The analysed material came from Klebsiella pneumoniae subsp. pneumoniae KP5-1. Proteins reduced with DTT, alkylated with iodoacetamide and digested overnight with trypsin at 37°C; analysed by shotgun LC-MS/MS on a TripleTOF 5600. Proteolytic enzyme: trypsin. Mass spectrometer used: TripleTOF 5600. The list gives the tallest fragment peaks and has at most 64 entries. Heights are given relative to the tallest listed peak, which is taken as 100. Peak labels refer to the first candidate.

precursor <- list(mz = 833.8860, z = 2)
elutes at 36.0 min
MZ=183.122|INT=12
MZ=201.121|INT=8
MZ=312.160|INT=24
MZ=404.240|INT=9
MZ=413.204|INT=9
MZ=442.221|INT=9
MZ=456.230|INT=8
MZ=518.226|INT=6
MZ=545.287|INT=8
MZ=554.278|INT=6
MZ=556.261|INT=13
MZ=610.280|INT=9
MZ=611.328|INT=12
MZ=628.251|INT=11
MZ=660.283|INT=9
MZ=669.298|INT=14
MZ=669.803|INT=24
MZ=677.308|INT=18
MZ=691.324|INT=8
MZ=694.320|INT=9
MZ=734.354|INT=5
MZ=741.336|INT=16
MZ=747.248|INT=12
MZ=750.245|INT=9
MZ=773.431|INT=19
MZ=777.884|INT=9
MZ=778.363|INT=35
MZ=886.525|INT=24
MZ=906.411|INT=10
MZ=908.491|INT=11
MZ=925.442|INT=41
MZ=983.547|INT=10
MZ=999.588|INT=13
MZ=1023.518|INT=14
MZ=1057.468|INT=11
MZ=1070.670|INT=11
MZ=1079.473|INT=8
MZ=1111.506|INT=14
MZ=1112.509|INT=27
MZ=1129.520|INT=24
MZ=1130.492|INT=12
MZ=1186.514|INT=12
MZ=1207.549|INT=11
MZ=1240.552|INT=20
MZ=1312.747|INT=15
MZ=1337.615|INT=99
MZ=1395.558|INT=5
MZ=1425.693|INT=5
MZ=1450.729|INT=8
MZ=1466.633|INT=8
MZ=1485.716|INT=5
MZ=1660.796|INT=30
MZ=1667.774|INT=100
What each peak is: 677.308 is y5, 778.363 is y6 +T, 925.442 is y7 +F, 1111.506 is y8 +W, 1240.552 is y9 +E, 1337.615 is y10 +P, 669.298 is y10^2, 1466.633 is y11 +E, 201.121 is b2 +LS, 556.261 is b5 +EPE, 660.283 is y5-NH3, 312.160 is b3-H2O
Likeliest peptide: LSEPEWFTWSQEK (99%)
PTMs: none
Elemental formula: C78H107N17O24
Calculated mass: 1665.7675 Da
Precursor mass error: -6.0 ppm
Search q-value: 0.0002
Residues the ladder does not order: L1-S2, W9-K13